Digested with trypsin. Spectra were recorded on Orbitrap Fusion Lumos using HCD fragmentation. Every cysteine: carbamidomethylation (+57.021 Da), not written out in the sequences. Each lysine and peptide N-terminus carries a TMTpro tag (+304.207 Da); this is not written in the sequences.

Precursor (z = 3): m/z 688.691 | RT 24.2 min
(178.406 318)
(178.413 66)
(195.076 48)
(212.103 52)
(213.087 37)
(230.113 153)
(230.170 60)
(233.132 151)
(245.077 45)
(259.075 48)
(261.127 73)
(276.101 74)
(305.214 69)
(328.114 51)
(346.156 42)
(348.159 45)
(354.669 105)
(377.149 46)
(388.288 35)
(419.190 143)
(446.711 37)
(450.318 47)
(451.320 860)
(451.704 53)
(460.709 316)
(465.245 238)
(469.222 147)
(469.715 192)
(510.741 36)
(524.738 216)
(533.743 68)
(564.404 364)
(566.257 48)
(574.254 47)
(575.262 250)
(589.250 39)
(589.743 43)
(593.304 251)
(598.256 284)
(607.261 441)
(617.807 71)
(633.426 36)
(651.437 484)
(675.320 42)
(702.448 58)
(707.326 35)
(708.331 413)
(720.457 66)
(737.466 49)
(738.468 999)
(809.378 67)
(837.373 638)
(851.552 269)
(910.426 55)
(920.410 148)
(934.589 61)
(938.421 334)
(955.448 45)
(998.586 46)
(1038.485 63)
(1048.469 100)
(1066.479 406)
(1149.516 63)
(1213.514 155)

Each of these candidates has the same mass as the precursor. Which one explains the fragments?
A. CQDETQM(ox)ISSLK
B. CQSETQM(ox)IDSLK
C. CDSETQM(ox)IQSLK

A

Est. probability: 99%
Annotation: 212.103: internal TQ-H2O; 230.113: internal TQ; 233.132: internal M(ox)I-CO; 245.077: internal DE; 261.127: internal M(ox)I; 276.101: internal QM(ox); 305.214: whole tag; 348.159: internal M(ox)IS; 377.149: internal TQM(ox); 451.320: y1; 465.245: b1; 564.404: y2; 593.304: b2; 633.426: y3-H2O; 651.437: y3; 708.331: b3; 720.457: y4-H2O; 738.468: y4; 809.378: a4; 837.373: b4; 851.552: y5; 910.426: a5; 920.410: b5-H2O; 934.589: y6-CH4SO; 938.421: b5; 998.586: y6; 1038.485: a6; 1048.469: b6-H2O; 1066.479: b6; 1149.516: b7-CH4SO; 1213.514: b7